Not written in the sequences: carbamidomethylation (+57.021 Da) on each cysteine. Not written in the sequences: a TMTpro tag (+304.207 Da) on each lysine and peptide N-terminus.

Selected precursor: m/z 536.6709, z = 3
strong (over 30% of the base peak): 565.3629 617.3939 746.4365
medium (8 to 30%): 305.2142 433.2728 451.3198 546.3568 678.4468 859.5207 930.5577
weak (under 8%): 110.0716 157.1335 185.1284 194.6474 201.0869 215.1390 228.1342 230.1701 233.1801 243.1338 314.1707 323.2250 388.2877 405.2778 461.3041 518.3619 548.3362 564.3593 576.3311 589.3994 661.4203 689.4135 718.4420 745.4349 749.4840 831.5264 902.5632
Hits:
#1 QLAELAINK, probability 99%
Mods: only the fixed ones
Calculated mass: 1606.9903 Da
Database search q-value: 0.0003
Source protein: Coatomer subunit beta' (COPB2, A0A9F3W323)
Location: 672-680
Peak assignments: 451.3198 = y1, 565.3629 = y2, 678.4468 = y3, 749.4840 = y4, 433.2728 = b1, 546.3568 = b2, 617.3939 = b3, 746.4365 = b4, 859.5207 = b5, 930.5577 = b6, 548.3362 = y2-NH3, 661.4203 = y3-NH3, 405.2778 = a1, 518.3619 = a2, 589.3994 = a3, 718.4420 = a4, 831.5264 = a5, 902.5632 = a6, 157.1335 = int(LA-CO), 185.1284 = int(LA), 201.0869 = int(AE), 215.1390 = int(EL-CO), 228.1342 = int(IN), 243.1338 = int(EL), 314.1707 = int(LAE), 305.2142 = cleaved tag

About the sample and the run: The sample material stems from Python bivittatus. The sample: material: heart ventricle tissue; mixed: pooled feeding timepoints (TMT multiplex). The peptides result from digestion with trypsin. The instrument was Q Exactive HF-X. Peaks come from MaxQuant's processed lists, in which most multiply charged fragments are given as 1+.